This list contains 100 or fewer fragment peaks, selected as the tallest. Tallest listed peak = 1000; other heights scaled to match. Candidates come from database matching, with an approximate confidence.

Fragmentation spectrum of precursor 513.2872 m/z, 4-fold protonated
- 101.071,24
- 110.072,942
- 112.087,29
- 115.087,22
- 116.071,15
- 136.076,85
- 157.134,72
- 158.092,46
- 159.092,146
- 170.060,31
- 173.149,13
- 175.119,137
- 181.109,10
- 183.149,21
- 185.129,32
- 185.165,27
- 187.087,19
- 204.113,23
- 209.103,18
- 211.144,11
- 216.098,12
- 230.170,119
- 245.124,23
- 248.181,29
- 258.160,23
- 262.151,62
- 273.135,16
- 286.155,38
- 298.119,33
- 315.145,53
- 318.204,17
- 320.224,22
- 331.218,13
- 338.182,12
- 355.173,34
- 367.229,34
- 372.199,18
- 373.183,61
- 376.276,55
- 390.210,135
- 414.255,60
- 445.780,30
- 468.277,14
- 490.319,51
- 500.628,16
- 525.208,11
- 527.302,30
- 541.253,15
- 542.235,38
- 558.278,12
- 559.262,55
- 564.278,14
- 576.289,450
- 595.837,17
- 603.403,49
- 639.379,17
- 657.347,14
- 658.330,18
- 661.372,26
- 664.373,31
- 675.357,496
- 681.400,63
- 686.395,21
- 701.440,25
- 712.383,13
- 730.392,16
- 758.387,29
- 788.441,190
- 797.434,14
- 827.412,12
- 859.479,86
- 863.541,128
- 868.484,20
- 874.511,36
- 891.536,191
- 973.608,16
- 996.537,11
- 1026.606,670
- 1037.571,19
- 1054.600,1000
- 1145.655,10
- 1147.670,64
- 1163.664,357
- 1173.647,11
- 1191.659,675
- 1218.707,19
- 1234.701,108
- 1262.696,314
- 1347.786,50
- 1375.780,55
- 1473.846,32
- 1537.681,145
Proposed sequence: (+229.16)-HTGRPIYHAIVWQSR [99%]
Modifications: a TMT 6/10/11-plex tag on the N-terminus
Elemental formula: C91[13C]4H145N28[15N]O22
Calculated monoisotopic mass: 2049.1224 Da
Precursor mass error: -1.3 ppm
Intensity explained: 86%
Bonds covered: 12 of 14
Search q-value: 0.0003
Precursor neutral mass: 2049.120 Da
Peak annotations: imm. Q 101.071, imm. H 110.072, imm. R-NH3 112.087, imm. Y 136.076, internal-AI-CO 157.134, y1-NH3 158.092, imm. W 159.092, y1 175.119, internal-HA-CO 181.109, internal-PI-CO 183.149, internal-AI 185.129, internal-HA 209.103, internal-PI 211.144, internal-QS 216.098, intact tag 230.170, y2-NH3 245.124, internal-VW-CO 258.160, y2 262.151, internal-VW 286.155, internal-WQ 315.145, y5 2+ 338.182, b1 367.229, y3-H2O 372.199, y3-NH3 373.183, y3 390.210, b2 468.277, y4-H2O 558.278, y4-NH3 559.262, y4 576.289, y5-H2O 657.347, y5-NH3 658.330, b4-NH3 664.373, y5 675.357, b4 681.400, y6 788.441, y7 859.479, a6 863.541, b6-NH3 874.511, b6 891.536, y8 996.537, a7 1026.606, b7-NH3 1037.571, b7 1054.600, a8 1163.664, b8-H2O 1173.647, b8 1191.659, a9 1234.701, b9 1262.696, a10 1347.786, b10 1375.780

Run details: The material is from Staphylococcus aureus. The proteins were cleaved with trypsin. The instrument was Q Exactive.